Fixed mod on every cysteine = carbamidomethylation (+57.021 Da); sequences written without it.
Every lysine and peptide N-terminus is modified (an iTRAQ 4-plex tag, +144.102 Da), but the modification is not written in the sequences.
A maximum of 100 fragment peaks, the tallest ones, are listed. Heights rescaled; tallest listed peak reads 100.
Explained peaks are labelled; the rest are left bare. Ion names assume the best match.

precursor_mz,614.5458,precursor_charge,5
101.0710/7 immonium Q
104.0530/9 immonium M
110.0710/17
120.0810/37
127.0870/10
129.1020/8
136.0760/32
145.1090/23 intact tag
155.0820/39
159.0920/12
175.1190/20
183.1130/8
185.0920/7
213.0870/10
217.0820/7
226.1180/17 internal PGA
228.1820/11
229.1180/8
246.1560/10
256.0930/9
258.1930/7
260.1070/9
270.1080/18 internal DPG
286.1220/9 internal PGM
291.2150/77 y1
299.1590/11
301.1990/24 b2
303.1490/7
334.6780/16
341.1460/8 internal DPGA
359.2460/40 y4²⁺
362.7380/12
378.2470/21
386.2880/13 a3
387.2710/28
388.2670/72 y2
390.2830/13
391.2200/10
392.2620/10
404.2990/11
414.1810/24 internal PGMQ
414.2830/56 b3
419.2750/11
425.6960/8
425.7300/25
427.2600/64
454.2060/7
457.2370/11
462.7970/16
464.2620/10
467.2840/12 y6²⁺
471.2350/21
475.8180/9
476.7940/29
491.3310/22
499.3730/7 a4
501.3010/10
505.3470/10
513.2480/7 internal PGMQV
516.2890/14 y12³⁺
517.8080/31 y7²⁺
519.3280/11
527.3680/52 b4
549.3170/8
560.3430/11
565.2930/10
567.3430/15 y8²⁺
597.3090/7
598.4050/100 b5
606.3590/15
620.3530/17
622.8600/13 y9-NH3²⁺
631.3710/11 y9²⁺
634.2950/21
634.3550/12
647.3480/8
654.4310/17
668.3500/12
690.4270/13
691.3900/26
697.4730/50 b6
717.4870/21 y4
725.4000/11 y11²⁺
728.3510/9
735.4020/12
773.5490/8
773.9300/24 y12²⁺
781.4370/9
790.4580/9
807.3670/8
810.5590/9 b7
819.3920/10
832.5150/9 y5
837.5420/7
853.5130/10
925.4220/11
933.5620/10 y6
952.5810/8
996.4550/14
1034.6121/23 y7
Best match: GVLIAVLDTGVDPGAPGMQVTTDGKPK
Match confidence: 0.99
Close rivals: none
Molecular formula: C127[13C]9H230N33[15N]3O41S; Monoisotopic mass: 3067.6953 Da; Error: -0.9 ppm; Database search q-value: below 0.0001

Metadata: The biological source of the sample is Mus musculus. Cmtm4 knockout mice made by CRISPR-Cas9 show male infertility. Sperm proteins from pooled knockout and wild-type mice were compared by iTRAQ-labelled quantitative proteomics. Sample details: material: sperm; itraq mix: Cmtm4 knockout and wild type. The proteins were cleaved with trypsin. Acquisition was done on Q Exactive.